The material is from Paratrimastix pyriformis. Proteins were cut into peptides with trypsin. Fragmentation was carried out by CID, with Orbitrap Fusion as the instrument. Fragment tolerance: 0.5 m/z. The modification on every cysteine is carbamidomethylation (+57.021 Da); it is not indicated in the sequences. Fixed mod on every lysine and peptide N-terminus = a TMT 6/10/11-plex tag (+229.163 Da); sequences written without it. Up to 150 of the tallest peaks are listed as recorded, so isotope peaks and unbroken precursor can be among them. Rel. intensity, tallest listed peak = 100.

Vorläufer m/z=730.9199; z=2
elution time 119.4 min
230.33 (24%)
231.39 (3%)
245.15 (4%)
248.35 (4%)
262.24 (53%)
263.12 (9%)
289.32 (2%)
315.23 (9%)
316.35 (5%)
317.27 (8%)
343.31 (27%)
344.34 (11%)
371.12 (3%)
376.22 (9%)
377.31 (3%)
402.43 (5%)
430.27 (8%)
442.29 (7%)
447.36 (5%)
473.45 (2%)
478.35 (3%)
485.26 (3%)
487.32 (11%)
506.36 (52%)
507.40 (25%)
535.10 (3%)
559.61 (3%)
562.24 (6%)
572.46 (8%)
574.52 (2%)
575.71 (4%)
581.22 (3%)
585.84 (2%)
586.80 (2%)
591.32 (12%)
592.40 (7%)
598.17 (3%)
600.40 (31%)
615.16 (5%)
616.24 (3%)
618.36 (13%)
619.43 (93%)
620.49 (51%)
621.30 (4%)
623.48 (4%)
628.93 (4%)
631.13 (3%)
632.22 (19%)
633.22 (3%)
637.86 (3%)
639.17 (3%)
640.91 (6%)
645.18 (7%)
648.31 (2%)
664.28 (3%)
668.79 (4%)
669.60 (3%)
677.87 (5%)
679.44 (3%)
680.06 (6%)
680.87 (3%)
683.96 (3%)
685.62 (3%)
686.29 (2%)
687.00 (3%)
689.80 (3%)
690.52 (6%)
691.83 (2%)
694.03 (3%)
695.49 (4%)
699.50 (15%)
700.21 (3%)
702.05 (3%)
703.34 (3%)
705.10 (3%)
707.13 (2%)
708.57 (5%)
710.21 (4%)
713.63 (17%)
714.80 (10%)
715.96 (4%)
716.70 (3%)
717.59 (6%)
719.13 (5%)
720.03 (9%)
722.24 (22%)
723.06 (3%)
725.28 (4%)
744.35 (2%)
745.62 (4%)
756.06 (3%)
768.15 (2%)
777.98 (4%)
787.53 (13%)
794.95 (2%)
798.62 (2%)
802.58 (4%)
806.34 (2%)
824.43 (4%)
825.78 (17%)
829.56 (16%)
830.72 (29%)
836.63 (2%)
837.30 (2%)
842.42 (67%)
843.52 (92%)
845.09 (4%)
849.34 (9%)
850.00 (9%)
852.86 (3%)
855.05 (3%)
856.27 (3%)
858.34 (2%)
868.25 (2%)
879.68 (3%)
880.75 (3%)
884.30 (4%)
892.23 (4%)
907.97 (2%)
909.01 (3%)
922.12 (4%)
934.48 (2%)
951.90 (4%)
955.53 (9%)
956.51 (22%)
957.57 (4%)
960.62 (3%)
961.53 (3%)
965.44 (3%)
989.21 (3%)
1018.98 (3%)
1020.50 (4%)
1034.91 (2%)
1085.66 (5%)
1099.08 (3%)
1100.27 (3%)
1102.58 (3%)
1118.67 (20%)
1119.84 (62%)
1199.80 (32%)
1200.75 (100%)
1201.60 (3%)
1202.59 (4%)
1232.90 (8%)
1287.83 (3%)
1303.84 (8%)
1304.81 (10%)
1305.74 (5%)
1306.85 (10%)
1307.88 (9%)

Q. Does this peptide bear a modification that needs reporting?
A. The answer is no.

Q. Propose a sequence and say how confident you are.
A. IYIPLPSADSR (0.99)

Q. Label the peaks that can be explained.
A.
619.43: b3
842.42: y8
262.24: y2
506.36: b2
1199.80: b9
343.31: b1
722.24: prec-H2O²⁺
1118.67: y10
632.22: y6
829.56: b5
699.50: b4-NH3
591.32: a3
315.23: a1
955.53: y9
430.27: y4-H2O
824.43: y8-H2O
245.15: y2-NH3
633.22: y6 13C

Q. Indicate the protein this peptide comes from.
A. Katanin p60 ATPase-containing subunit A1 (KATNA1, A0ABQ8UK73), residues 429 to 439.

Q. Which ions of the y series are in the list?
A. y2, y6, y8, y9 and y10.